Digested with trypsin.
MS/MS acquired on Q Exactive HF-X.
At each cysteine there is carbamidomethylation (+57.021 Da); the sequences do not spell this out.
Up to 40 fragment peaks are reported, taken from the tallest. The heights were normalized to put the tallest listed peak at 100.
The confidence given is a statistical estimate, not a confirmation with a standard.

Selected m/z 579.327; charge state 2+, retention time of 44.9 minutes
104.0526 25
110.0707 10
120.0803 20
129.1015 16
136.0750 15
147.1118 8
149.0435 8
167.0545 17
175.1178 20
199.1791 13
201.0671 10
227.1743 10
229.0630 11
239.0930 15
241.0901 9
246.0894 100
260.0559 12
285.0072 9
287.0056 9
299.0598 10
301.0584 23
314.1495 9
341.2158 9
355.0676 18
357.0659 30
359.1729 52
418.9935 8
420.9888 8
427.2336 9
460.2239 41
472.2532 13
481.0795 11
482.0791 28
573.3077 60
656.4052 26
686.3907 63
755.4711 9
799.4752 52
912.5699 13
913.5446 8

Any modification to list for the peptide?
No reportable modification.

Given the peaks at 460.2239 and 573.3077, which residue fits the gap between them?
The gap equals 113.0838 and corresponds to leucine or isoleucine (L/I), which has a residue mass of 113.0841.

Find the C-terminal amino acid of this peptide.
Arginine [R].

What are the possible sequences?
MNILIIGNGGR
Est. probability: 0.99

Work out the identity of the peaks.
175.1178: y1
460.2239: y5
573.3077: y6
686.3907: y7
799.4752: y8
246.0894: b2
359.1729: b3
472.2532: b4
229.0630: b2-NH3
199.1791: int(IL-CO)
227.1743: int(IL)
341.2158: int(NIL)
104.0526: imm M

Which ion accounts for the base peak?
m/z 246.0894 represents b2, namely the first 2 residues (MN), charge 1+.

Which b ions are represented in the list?
b2, b3 and b4.

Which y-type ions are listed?
y1, y5, y6, y7 and y8.